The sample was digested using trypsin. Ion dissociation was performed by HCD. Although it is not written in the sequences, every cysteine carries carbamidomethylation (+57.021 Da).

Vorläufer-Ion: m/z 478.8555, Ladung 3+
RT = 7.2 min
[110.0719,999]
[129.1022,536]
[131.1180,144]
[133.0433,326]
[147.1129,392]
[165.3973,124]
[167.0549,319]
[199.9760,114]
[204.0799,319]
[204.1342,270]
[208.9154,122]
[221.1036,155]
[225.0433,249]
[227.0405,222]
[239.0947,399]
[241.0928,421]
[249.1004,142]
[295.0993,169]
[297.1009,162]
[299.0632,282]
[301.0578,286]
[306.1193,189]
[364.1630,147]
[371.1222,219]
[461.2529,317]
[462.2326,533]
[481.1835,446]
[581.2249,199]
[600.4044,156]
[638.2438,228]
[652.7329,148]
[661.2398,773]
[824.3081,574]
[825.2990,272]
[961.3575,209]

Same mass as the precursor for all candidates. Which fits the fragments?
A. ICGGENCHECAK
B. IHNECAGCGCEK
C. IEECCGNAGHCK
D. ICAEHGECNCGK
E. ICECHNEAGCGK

Pick D, ICAEHGECNCGK. Matches (b and y ions) = 3 for A, 2 for B, 2 for C, 9 for D and 5 for E.

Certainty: 0.90
Peak assignments: {"110.0719": "immonium H", "129.1022": "y1-H2O", "133.0433": "immonium C(cam)", "147.1129": "y1", "204.1342": "y2", "364.1630": "y3", "481.1835": "y8^2", "581.2249": "y10^2", "638.2438": "y5", "652.7329": "y11-NH3^2", "661.2398": "y11^2", "824.3081": "y7", "961.3575": "y8"}